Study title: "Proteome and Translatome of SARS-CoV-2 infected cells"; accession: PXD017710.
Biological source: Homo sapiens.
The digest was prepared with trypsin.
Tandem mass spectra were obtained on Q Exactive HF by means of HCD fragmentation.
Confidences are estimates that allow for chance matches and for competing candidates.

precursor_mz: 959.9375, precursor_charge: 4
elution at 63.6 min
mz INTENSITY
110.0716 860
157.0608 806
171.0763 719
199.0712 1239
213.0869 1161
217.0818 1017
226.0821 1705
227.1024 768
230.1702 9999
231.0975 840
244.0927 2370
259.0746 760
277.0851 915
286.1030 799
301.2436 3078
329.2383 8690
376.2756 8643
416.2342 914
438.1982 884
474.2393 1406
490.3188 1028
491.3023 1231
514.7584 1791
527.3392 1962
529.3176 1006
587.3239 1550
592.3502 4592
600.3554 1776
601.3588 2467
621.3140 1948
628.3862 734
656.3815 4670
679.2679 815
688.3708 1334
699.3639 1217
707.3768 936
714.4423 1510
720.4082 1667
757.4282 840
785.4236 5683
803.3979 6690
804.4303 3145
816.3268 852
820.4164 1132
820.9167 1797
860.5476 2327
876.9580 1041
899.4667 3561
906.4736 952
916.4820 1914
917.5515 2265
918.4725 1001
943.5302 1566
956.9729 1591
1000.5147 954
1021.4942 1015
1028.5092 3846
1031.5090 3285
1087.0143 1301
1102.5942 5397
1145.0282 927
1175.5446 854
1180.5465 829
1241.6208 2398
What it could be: {"[+229.1629]-VPTEENEM[+15.9949]SSEADMEC[+57.0215]LNQRPPENPDTDK[+229.1629]": 0.98}
Modifications: a TMT 6/10/11-plex tag on the N-terminus, oxidation on M8, carbamidomethylation on C16 and a TMT 6/10/11-plex tag on K29
Chemical formula: C150[13C]8H252N40[15N]2O62S3
Calculated monoisotopic mass: 3835.7228 Da
Precursor mass error: -0.5 ppm
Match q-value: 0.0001
Source protein: Heat shock protein 105 kDa (HSPH1, Q92598)
Measured neutral mass: 3835.721 Da
Residues whose order the peaks leave open: P2-T3, S9-D13, N18-Q19, P21-E23
Marked peaks:
199.0712 → internal-SE-H2O
213.0869 → internal-PD
217.0818 → internal-SE
226.0821 → internal-EN-H2O
227.1024 → internal-PE
230.1702 → intact tag
231.0975 → internal-TE
244.0927 → internal-EN
259.0746 → internal-EM[+15.9949]-H2O
277.0851 → internal-EM[+15.9949]
301.2436 → a1
329.2383 → b1
376.2756 → y1
438.1982 → internal-PPEN
491.3023 → y2
527.3392 → b3
592.3502 → y3
621.3140 → y9++
628.3862 → a4
656.3815 → b4
699.3639 → y10++
707.3768 → y4
757.4282 → a5
785.4236 → b5
804.4303 → y5
820.4164 → y12++
820.9167 → y12++ iso1
876.9580 → y13++
899.4667 → b6
918.4725 → y6
956.9729 → y14++
1000.5147 → a7
1021.4942 → y15++
1028.5092 → b7
1087.0143 → y16++
1175.5446 → b8
1241.6208 → y9